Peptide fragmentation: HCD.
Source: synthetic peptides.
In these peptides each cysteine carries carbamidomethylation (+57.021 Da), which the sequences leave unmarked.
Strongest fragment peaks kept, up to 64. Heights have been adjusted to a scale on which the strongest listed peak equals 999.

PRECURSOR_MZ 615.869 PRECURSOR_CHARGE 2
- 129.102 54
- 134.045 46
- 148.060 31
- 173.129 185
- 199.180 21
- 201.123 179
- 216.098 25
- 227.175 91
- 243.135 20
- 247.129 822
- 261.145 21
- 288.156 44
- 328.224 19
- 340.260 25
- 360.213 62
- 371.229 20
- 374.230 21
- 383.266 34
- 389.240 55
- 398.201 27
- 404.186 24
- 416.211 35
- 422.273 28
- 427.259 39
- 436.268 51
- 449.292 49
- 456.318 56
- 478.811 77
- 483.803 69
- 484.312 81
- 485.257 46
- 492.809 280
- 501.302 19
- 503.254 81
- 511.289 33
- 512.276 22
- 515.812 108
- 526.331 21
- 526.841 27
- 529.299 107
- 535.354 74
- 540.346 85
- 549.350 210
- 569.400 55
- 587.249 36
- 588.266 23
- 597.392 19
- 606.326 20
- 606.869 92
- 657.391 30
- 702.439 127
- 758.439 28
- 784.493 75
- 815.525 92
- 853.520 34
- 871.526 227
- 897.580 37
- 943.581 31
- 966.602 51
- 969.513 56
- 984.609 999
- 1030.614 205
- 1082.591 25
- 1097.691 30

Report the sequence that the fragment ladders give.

The precursor is at m/z 615.869, its charge is 2+, and its neutral mass is 1229.723 Da.

Reading from the C-terminal end, the y series starts at water plus a proton (19.018):
y1 134.045: +115.027 = D
y2 247.129: +113.084 = L/I
y3 360.213: +113.084 = L/I
y 702.439: +342.226 = a stretch that the mass alone does not identify
y 815.525: +113.086 = L/I
y 943.581: +128.056 = Q
y 1030.614: +87.033 = S
Final y -> MH+: 200.12 = a gap that may be L/I + S, or T + V (this step gives no order)

For the b series, read from the N-terminus and start from a proton (1.007):
b2 201.123: +200.116 = a gap that may be L/I + S, or T + V (this step gives no order)
b3 288.156: +87.033 = S
b4 416.211: +128.055 = Q
b5 529.299: +113.088 = L/I
b6 657.391: +128.092 = K
b7 758.439: +101.048 = T
b8 871.526: +113.087 = L/I
b9 984.609: +113.083 = L/I
b10 1097.691: +113.082 = L/I
Beyond the last b ion, up to the whole peptide (MH+, less water): 115.03 = D

What the steps support is [200.116 Da]SQLKTLLLD; they leave the rest open. I and L are not distinguished.

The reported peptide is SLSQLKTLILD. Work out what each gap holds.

200.116: SL, 200.116 by calculation
Peptide mass: 1229.723 Da (calculated).

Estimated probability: 99%
Interpreted peaks:
134.045  y1
247.129  y2
360.213  y3
702.439  y6
815.525  y7
943.581  y8
1030.614  y9
515.812  y9^2+
201.123  b2
288.156  b3
416.211  b4
529.299  b5
657.391  b6
758.439  b7
871.526  b8
436.268  b8^2+
984.609  b9
492.809  b9^2+
1097.691  b10
549.350  b10^2+
398.201  b4-H2O
511.289  b5-H2O
512.276  b5-NH3
853.520  b8-H2O
427.259  b8-H2O^2+
966.602  b9-H2O
483.803  b9-H2O^2+
540.346  b10-H2O^2+
173.129  a2
501.302  a5
606.869  precursor-H2O^2+
199.180  int LI-CO
216.098  int SQ
227.175  int LI
328.224  int TLI
340.260  int LIL
456.318  int LKTL